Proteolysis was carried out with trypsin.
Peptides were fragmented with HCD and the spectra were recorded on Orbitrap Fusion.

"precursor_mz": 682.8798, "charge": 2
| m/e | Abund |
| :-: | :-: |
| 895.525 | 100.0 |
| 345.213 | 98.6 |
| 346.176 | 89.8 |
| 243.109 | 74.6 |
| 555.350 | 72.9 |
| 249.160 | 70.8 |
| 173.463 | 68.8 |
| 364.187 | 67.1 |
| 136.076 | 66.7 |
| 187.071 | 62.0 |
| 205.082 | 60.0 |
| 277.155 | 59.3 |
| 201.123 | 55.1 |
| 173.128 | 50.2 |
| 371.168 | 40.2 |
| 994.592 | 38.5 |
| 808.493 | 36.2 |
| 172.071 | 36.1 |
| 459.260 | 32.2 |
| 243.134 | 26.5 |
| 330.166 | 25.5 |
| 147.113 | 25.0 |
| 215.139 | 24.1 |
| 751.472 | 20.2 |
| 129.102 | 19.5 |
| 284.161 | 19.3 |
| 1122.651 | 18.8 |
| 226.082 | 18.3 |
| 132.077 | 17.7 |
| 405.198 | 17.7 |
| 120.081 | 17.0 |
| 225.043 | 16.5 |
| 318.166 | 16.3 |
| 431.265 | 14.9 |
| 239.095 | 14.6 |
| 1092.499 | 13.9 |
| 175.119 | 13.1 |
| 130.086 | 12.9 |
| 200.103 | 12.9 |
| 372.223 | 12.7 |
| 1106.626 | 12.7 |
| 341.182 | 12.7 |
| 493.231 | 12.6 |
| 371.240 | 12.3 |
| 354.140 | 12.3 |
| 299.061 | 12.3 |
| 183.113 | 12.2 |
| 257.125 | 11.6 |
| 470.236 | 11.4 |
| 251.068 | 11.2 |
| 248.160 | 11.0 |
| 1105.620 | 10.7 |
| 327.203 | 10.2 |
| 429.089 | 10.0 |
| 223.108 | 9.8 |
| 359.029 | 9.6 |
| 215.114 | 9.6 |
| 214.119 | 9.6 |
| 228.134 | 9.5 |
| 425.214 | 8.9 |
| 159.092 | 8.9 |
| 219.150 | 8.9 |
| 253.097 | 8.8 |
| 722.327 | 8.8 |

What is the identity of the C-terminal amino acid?
Lysine, i.e. K.

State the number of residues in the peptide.
It has 14 residues.

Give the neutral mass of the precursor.
Taking the proton mass 1.00728 off the m/z and then multiplying by 2 gives 1363.745 Da.

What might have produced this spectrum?
NGAQVSGPVPLPTK
Confidence in the match: 99%

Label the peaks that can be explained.
895.525 [y9+], 345.213 [y3+], 243.109 [b3+], 555.350 [y5+], 371.168 [b4+], 994.592 [y10+], 808.493 [y8+], 172.071 [b2+], 147.113 [y1+], 751.472 [y7+], 129.102 [y1-H2O+], 1122.651 [y11+], 226.082 [b3-NH3+], 130.086 [y1-NH3+], 1106.626 [y11-NH3+ isotope], 341.182 [int(VSGP)], 354.140 [b4-NH3+], 257.125 [int(GAQ)], 470.236 [b5+], 248.160 [y2+], 1105.620 [y11-NH3+], 327.203 [y3-H2O+], 215.114 [a3+]